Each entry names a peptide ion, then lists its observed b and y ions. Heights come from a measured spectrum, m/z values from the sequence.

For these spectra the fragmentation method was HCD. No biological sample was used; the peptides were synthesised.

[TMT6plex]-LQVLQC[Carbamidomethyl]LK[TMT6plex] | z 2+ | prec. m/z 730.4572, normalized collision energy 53
343.25(100) "b1"
471.31(84) "b2"
376.28(19) "y1"
570.38(17) "b3"
489.36(6) "y2"
683.47(6) "b4"
649.39(4) "y3"
811.52(2) "b5"
777.45(1) "y4"

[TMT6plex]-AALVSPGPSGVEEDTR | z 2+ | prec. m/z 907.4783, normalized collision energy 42
276.17(100) "y2"
372.24(76) "b2"
485.33(49) "b3"
301.21(43) "b1"
175.12(19) "y1"
584.40(15) "b4"
671.43(8) "b5"
391.19(4) "y3"
520.24(4) "y4"
1143.53(4) "y11"
805.37(2) "y7"
825.50(2) "b7"
1046.47(2) "y10"
1230.56(2) "y12"
649.28(1) "y5"
989.45(1) "y9"
1329.63(1) "y13"

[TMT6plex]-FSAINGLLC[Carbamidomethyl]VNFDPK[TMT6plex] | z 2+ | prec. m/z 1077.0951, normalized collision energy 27
473.33(100) "y2"
1680.86(17) "b13"
1045.62(10) "b8"
648.39(6) "b4"
932.54(6) "b7"
535.31(4) "b3"
762.43(4) "b5"
849.47(4) "y5"
588.36(3) "y3"
1108.57(3) "y7"
1221.65(3) "y8"
376.28(2) "y1"
377.24(2) "b1"
735.42(2) "y4"
819.46(2) "b6"
1205.66(2) "b9"
1304.72(2) "b10"
1391.76(2) "y10"
464.27(1) "b2"
948.54(1) "y6"
1418.77(1) "b11"
1505.80(1) "y11"
1565.83(1) "b12"

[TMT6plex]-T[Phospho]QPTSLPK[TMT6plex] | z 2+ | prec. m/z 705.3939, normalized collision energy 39
473.33(100) "y2"
871.55(33) "y6"
376.28(14) "y1"
411.18(12) "b1"
586.41(9) "y3"
673.44(9) "y4"
774.49(5) "y5"
539.24(4) "b2"
999.60(4) "y7"
436.28(3) "y6++"

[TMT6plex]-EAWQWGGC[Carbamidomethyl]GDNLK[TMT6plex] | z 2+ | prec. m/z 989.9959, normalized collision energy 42
359.21(100) "b1"
430.25(74) "b2"
376.28(44) "y1"
616.33(28) "b3"
744.39(25) "b4"
603.40(21) "y3"
489.36(13) "y2"
1049.52(6) "y8"
775.45(4) "y5"
930.47(3) "b5"
987.49(3) "b6"
992.50(3) "y7"
1235.60(3) "y9"
718.43(2) "y4"
935.48(2) "y6"
1044.51(2) "b7"

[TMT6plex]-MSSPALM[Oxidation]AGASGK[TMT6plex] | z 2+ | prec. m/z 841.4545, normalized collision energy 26
535.27(100) "b3"
361.21(57) "b1"
1147.63(50) "y10"
719.42(41) "y6"
816.45(41) "b6"
448.24(39) "b2"
648.39(36) "y5"
520.33(35) "y3"
433.30(30) "y2"
703.36(29) "b5"
866.46(26) "y7"
1321.70(25) "y12"
376.28(24) "y1"
574.32(24) "y10++"
963.48(20) "b7"
1091.54(16) "b9"
1034.52(14) "b8"
1234.67(14) "y11"
979.54(13) "y8"
1162.58(13) "b10"
591.37(12) "y4"
1249.61(8) "b11"
1306.63(6) "b12"
617.84(5) "y11++"
1050.58(5) "y9"
360.22(4) "y6++"
661.35(3) "y12++"

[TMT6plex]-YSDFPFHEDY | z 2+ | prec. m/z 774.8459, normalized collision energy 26
986.48(100) "b6"
684.31(99) "b9++"
626.80(77) "b8++"
562.27(56) "b7++"
595.29(53) "b3"
742.36(46) "b4"
563.21(34) "y4"
954.40(22) "y7"
807.33(18) "y6"
839.41(9) "b5"
1123.54(9) "b7"
182.08(4) "y1"
710.28(4) "y5"
393.23(3) "b1"
1156.46(2) "y9"
426.15(1) "y3"
480.27(1) "b2"

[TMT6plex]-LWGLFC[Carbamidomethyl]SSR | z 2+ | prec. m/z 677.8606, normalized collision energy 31
1012.47(100) "y8"
343.25(72) "b1"
826.39(41) "y7"
699.44(39) "b4"
846.51(29) "b5"
175.12(27) "y1"
529.33(26) "b2"
1006.54(18) "b6"
586.36(15) "b3"
1180.60(14) "b8"
656.28(10) "y5"
1093.57(10) "b7"
769.37(6) "y6"
349.18(5) "y3"
509.21(5) "y4"
262.15(4) "y2"

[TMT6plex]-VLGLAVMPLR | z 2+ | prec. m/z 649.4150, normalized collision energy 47
175.12(100) "y1"
683.47(88) "b5"
612.43(68) "b4"
329.24(47) "b1"
499.34(41) "b3"
442.32(25) "b2"
385.26(22) "y3"
782.53(21) "b6"
969.59(16) "y9"
856.51(13) "y8"
516.30(11) "y4"
686.40(7) "y6"
799.49(6) "y7"
288.20(5) "y2"
615.36(4) "y5"
913.57(4) "b7"

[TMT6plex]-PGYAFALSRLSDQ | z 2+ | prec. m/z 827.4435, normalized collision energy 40
836.45(100) "b6"
618.34(83) "b4"
754.41(69) "b12++"
765.41(63) "b5"
547.31(52) "b3"
384.24(42) "b2"
147.08(40) "y1"
949.53(27) "b7"
1036.54(26) "y9"
262.10(18) "y2"
596.84(15) "b9++"
1107.58(15) "y10"
818.44(10) "y7"
1327.66(9) "y12"
705.35(8) "y6"
889.47(8) "y8"
349.14(6) "y3"
462.22(6) "y4"
696.90(6) "b11++"
653.38(4) "b10++"
1270.64(4) "y11"
327.22(3) "b1"

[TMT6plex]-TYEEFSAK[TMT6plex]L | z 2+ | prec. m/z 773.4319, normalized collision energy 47
331.22(100) "b1"
623.32(42) "b3"
752.37(38) "b4"
494.28(29) "b2"
489.36(19) "y2"
899.43(11) "b5"
560.40(10) "y3"
647.43(10) "y4"
986.47(7) "b6"
794.50(5) "y5"
923.54(2) "y6"
1057.50(2) "b7"

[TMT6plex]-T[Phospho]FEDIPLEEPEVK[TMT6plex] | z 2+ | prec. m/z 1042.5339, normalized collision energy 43
701.44(100) "y4"
376.28(84) "y1"
475.34(52) "y2"
802.32(22) "b4"
830.48(15) "y5"
1169.66(14) "y8"
411.18(13) "b1"
604.39(9) "y3"
959.52(6) "y6"
687.30(3) "b3"
915.41(3) "b5"

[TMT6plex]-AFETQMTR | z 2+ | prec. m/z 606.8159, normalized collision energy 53
301.21(100) "b1"
175.12(71) "y1"
448.28(71) "b2"
577.32(71) "b3"
678.37(12) "b4"
276.17(11) "y2"
407.21(6) "y3"
636.31(6) "y5"
535.27(3) "y4"
806.42(3) "b5"
912.42(1) "y7"